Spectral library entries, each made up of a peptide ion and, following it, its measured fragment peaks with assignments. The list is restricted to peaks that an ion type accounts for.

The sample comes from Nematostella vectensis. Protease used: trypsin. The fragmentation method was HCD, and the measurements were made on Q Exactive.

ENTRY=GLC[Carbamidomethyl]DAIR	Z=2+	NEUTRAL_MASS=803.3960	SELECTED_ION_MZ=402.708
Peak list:
86.097[95.3] "imm L/I"
133.044[27.1] "imm C(cam)"
143.118[100.0] "a2+"
157.134[3.8] "internal AI-CO"
158.092[1.0] "y1-NH3+"
171.114[17.7] "b2+"
175.119[21.0] "y1+"
185.129[1.5] "internal AI"
271.177[3.6] "y2-NH3+"
276.066[4.3] "internal C[Carbamidomethyl]D"
288.203[3.7] "y2+"
308.647[4.1] "y5-H2O++"
317.653[10.8] "y5++"
342.213[1.1] "y3-NH3+"
347.102[6.4] "internal C[Carbamidomethyl]DA"
359.240[23.4] "y3+"
457.243[1.1] "y4-NH3+"
474.269[32.4] "y4+"
617.275[3.0] "y5-NH3+"
634.299[59.0] "y5+"
Conf.: very strong

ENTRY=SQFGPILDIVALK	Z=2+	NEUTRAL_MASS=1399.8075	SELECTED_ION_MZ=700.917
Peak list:
101.072[6.9] "imm Q"
120.081[79.9] "imm F"
129.103[27.1] "y1-H2O+"
130.087[10.3] "y1-NH3+"
147.113[19.6] "y1+"
198.087[3.0] "b2-H2O+"
199.073[14.8] "b2-NH3+"
216.099[100.0] "b2+"
260.198[9.2] "y2+"
331.235[7.3] "y3+"
342.205[8.8] "internal ILD"
345.155[2.6] "b3-H2O+"
363.167[7.8] "b3+"
430.304[7.3] "y4+"
491.323[13.4] "y9++"
658.416[6.5] "y6+"
771.498[10.0] "y7+"
981.641[22.3] "y9+"
1038.662[34.3] "y10+"
1185.733[35.5] "y11+"
Conf.: very strong

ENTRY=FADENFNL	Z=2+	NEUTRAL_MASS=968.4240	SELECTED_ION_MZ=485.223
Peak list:
84.045[4.2] "imm E-H2O"
86.097[85.5] "imm L/I"
87.056[15.4] "imm N"
88.040[5.4] "imm D"
102.056[1.5] "imm E"
120.081[100.0] "imm F"
132.102[17.6] "y1+"
191.118[10.2] "a2+"
219.114[6.5] "b2+"
229.119[4.4] "y2-NH3+"
234.126[1.2] "internal NF-CO"
244.093[3.4] "internal EN"
245.078[3.7] "internal DE"
246.146[4.0] "y2+"
262.119[5.5] "internal NF"
334.141[8.8] "b3+"
341.110[1.1] "internal DEN-H2O"
359.122[7.2] "internal DEN"
430.161[2.7] "internal ADEN"
435.191[1.6] "a4+"
463.184[1.7] "b4+"
506.191[1.4] "internal DENF"
560.200[1.4] "b5-NH3+"
577.225[6.6] "b5+"
724.299[1.1] "b6+"
Conf.: very strong

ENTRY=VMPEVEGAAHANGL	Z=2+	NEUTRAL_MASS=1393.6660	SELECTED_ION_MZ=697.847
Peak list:
102.056[11.0] "imm E"
104.053[36.2] "imm M"
110.072[39.8] "imm H"
171.113[4.8] "y2-H2O+"
203.122[71.9] "a2+"
231.117[16.7] "b2+"
326.172[42.4] "internal PEV"
455.212[19.3] "internal PEVE"
511.264[20.4] "y5+"
565.271[9.2] "y6-NH3+"
573.780[14.4] "y12-H2O++"
574.277[23.3] "y12-NH3++"
582.297[10.9] "y6+"
582.788[100.0] "y12++"
693.339[9.6] "y8-NH3+"
710.362[33.6] "y8+"
839.397[34.7] "y9+"
938.472[45.6] "y10+"
1147.532[7.5] "y12-NH3+"
1164.566[51.1] "y12+"
Conf.: very strong

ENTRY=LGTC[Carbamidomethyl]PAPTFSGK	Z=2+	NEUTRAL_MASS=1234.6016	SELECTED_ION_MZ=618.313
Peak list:
86.097[41.2] "imm L/I"
120.081[7.3] "imm F"
129.103[27.0] "y1-H2O+"
130.087[11.2] "y1-NH3+"
133.044[36.5] "imm C(cam)"
143.118[6.6] "a2+"
147.113[12.4] "y1+"
171.114[14.4] "b2+"
187.108[2.6] "y2-NH3+"
204.136[5.0] "y2+"
244.164[2.2] "a3+"
254.151[5.6] "b3-H2O+"
272.159[12.1] "b3+"
291.167[8.0] "y3+"
301.098[10.1] "internal GTC[Carbamidomethyl]-H2O"
319.108[4.7] "internal GTC[Carbamidomethyl]"
329.128[6.1] "internal C[Carbamidomethyl]PA"
402.718[2.7] "y8++"
404.196[5.7] "a4+"
414.186[9.7] "b4-H2O+"
432.191[6.1] "b4+"
438.234[7.0] "y4+"
473.728[3.0] "y9-H2O++"
474.217[2.7] "y9-NH3++"
482.734[13.5] "y9++"
514.265[2.1] "internal PAPTF"
524.251[2.4] "y10-H2O++"
552.760[6.2] "y11-H2O++"
609.303[2.8] "precursor-H2O++"
636.338[43.0] "y6+"
707.376[10.2] "y7+"
804.428[100.0] "y8+"
964.458[9.9] "y9+"
Conf.: very strong